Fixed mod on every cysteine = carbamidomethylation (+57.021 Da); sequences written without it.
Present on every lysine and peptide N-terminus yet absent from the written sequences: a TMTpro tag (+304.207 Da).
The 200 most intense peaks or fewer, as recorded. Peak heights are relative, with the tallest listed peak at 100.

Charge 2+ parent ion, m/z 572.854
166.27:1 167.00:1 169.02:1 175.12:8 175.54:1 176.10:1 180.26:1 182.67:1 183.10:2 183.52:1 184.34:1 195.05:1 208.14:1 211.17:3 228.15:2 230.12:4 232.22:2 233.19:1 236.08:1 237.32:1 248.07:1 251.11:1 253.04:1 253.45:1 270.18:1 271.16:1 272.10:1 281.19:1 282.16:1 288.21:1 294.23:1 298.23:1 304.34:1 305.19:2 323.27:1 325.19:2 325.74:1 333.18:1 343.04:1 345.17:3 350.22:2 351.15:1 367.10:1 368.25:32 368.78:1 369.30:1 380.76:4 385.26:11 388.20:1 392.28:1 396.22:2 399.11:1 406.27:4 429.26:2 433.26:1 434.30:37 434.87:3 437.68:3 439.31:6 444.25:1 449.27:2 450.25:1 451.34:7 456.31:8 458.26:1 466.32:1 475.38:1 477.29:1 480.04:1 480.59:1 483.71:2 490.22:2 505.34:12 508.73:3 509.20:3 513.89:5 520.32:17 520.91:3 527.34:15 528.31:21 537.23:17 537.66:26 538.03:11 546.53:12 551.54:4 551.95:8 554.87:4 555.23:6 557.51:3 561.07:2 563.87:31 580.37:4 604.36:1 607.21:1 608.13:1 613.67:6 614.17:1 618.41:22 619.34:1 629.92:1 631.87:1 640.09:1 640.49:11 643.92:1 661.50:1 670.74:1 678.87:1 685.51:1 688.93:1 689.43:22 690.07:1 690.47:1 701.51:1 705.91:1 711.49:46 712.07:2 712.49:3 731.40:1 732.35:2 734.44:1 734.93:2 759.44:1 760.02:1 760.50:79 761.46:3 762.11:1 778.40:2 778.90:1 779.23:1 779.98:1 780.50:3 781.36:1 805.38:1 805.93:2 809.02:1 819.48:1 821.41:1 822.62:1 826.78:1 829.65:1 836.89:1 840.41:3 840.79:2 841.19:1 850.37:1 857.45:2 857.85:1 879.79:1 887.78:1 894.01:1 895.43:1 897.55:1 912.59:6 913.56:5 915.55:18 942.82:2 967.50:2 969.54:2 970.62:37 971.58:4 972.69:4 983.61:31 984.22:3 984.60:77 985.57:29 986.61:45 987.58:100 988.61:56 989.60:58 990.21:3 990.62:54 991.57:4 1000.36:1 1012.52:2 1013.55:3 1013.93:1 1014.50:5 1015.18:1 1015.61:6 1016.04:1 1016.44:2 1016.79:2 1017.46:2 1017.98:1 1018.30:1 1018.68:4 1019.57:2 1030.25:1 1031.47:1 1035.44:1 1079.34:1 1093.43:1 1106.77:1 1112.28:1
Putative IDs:
1. EAIAAPLR [99%]
PTMs: only the fixed ones | Calculated monoisotopic mass: 1143.6936 Da | Explained intensity: 32% | Cleavages seen: 6 of 7 | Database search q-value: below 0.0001 | Source protein: Histidine--tRNA ligase (hisS, A0A291Q3K6) | Location: 26-33 | Precursor neutral mass: 1143.693 Da
Peak assignments: 760.50 = b5; 711.49 = y7; 434.30 = b1; 970.62 = b7; 368.25 = y3-17; 563.87 = p-18^2; 689.43 = b4; 618.41 = b3; 527.34 = y5; 505.34 = b2; 640.49 = y6; 385.26 = y3; 175.12 = y1; 456.31 = y4; 439.31 = y4-17; 971.58 = b7 M+1; 406.27 = a1; 761.46 = b5 M+1; 619.34 = b3 M+1

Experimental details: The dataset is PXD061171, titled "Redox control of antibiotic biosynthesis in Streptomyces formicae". The biological source of the sample is Streptomyces formicae. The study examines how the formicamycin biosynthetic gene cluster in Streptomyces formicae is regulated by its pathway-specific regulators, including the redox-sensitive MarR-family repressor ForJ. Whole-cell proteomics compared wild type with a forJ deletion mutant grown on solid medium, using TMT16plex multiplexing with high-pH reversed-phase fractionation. Cleavage enzyme: trypsin. The spectra come from Orbitrap Eclipse, and fragmentation was by CID. Expect fragment mass errors of up to 0.5 m/z.